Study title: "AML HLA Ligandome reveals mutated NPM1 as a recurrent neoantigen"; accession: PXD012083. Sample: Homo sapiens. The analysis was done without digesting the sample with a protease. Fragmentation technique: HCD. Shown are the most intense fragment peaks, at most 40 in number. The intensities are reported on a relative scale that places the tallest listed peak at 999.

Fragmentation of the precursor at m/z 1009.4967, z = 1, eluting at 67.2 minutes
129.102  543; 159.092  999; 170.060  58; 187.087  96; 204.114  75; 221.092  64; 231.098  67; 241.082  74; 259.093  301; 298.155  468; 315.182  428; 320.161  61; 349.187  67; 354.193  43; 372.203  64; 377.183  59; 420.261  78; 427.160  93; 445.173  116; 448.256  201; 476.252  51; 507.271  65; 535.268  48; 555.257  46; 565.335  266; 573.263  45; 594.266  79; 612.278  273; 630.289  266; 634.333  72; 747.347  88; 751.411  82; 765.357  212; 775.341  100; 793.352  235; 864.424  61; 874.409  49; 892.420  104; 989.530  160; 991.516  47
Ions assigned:
- 159.092: Imm-W
- 221.092: GY internal
- 231.098: a2
- 259.093: b2
- 315.182: WK internal
- 320.161: GYV internal
- 349.187: KGY internal
- 372.203: WKG internal
- 445.173: b3
- 448.256: KGYV internal
- 535.268: WKGY internal
- 555.257: b4-H2O
- 565.335: y5
- 573.263: b4
- 612.278: b5-H2O
- 630.289: b5
- 751.411: y6
- 765.357: a6
- 775.341: b6-H2O
- 793.352: b6
- 864.424: a7
- 874.409: b7-H2O
- 892.420: b7
Peptide: EEWKGYVV
Posterior probability: 0.99
Modified residues: none
Theoretical neutral mass: 1008.4916 Da
Error: -2.2 ppm
Share of listed intensity explained: 66%
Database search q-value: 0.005
Protein: Small ribosomal subunit protein eS6 (RPS6, P62753)
Protein's organism: Homo sapiens
Precursor neutral mass: 1008.489 Da
Residues the ladder does not order: none